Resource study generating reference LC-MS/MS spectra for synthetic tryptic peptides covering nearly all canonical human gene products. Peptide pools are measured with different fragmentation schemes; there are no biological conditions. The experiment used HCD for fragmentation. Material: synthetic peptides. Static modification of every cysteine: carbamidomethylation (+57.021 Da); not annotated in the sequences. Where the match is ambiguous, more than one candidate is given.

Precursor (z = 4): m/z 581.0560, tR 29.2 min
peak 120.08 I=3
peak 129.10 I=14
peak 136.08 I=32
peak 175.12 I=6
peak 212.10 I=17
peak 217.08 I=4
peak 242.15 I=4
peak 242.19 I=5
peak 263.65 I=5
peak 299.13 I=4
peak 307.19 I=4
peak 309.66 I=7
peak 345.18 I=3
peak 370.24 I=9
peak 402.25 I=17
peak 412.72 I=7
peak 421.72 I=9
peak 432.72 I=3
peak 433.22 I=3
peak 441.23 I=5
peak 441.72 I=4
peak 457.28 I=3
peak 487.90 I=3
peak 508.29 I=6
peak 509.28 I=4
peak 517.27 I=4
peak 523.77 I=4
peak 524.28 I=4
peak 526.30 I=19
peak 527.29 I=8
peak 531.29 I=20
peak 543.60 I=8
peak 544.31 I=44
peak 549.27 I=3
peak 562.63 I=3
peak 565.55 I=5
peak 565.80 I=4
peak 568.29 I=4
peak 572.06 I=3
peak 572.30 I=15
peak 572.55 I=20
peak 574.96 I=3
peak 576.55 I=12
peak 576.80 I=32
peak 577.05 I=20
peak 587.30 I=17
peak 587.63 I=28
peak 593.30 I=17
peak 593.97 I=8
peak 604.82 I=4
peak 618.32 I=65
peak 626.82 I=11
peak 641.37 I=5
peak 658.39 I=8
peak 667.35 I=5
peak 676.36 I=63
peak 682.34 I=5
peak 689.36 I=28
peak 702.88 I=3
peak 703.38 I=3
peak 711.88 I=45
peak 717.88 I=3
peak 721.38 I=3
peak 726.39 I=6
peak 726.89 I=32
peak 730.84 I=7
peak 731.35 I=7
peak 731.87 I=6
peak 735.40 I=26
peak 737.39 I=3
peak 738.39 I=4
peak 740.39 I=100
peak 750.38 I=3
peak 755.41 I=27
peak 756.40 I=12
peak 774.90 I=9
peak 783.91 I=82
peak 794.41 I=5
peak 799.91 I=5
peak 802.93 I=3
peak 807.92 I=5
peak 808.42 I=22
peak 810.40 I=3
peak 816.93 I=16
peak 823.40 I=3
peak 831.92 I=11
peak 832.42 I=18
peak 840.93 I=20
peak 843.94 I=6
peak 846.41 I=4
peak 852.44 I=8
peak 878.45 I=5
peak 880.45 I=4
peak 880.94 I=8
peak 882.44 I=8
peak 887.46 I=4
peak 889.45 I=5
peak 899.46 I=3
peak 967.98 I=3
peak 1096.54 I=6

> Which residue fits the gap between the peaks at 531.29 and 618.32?
Observed 87.03, residue mass 87.03, matched to serine (S).

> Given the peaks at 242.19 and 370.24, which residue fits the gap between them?
Gap of 128.05 observed, consistent with residue mass 128.06 for glutamine (Q).

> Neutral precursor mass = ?
Mass (neutral) 2320.195 Da, computed as (m/z − 1.00728) × 4.

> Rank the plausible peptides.
KLQSSPNSGAVRPFYASENLR 99%

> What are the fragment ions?
  175.12 y1
  402.25 y3
  531.29 y4
  618.32 y5
  309.66 y5^2
  689.36 y6
  345.18 y6^2
  1096.54 y9
  626.82 y10^2
  676.36 y11^2
  711.88 y12^2
  740.39 y13^2
  783.91 y14^2
  840.93 y15^2
  889.45 y16^2
  593.30 y16^3
  242.19 b2
  370.24 b3
  457.28 b4
  544.31 b5
  641.37 b6
  755.41 b7
  421.72 b8^2
  899.46 b9
  735.40 b14^2
  816.93 b15^2
  667.35 y11-H2O^2
  702.88 y12-H2O^2
  731.87 y13-NH3^2
  774.90 y14-H2O^2
  831.92 y15-H2O^2
  880.45 y16-H2O^2
  880.94 y16-NH3^2
  967.98 y18-NH3^2
  526.30 b5-H2O
  263.65 b5-H2O^2
  737.39 b7-H2O
  412.72 b8-H2O^2
  882.44 b9-NH3
  441.23 b9-H2O^2
  604.82 b12-NH3^2
  726.39 b14-H2O^2
  726.89 b14-NH3^2
  807.92 b15-H2O^2
  808.42 b15-NH3^2
  843.94 b16-NH3^2
  576.55 prec-H2O^4
  576.80 prec-NH3^4
  212.10 PN internal
  217.08 SE internal
  242.15 LQ internal
  299.13 SPN internal
  120.08 imm. F
  136.08 imm. Y
  577.05 prec-NH3^4+i
  703.38 y12-H2O^2+i
  832.42 y15-H2O^2+i

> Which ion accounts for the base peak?
The m/z 740.39 peak is y13^2, meaning the last 13 residues (GAVRPFYASENLR), charge 2+.

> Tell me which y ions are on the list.
y1, y3, y4, y5, y6, y9, y10, y11, y12, y13, y14, y15 and y16.